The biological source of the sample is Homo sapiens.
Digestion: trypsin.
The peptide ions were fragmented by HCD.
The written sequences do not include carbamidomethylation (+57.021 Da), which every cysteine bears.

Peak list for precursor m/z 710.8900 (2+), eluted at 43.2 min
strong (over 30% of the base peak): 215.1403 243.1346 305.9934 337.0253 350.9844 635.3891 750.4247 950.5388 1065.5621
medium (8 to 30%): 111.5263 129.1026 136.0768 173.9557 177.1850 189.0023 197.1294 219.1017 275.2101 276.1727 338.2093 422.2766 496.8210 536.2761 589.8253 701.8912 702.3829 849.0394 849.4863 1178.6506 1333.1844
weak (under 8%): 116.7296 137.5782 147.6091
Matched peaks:
- y2, 275.2101
- y3, 422.2766
- y5, 635.3891
- y6, 750.4247
- y7, 849.4863
- y8, 950.5388
- y9, 1065.5621
- y10, 1178.6506
- y10^2, 589.8253
- b2, 243.1346
- y1-18, 129.1026
- b3-18, 338.2093
- a2, 215.1403
- precursor-18^2, 701.8912
- precursor-17^2, 702.3829
- FK internal, 276.1727
Best match: ELLDTVN[Deamidated]NVFKK (very strong)
Mods: deamidation on N7
Calculated monoisotopic mass: 1419.7609 Da
Mass error: +3.2 ppm
Intensity explained: 65%
Protein: Programmed cell death protein 10 (PDCD10, Q9BUL8)
Residues: 140-151
Precursor neutral mass: 1419.765 Da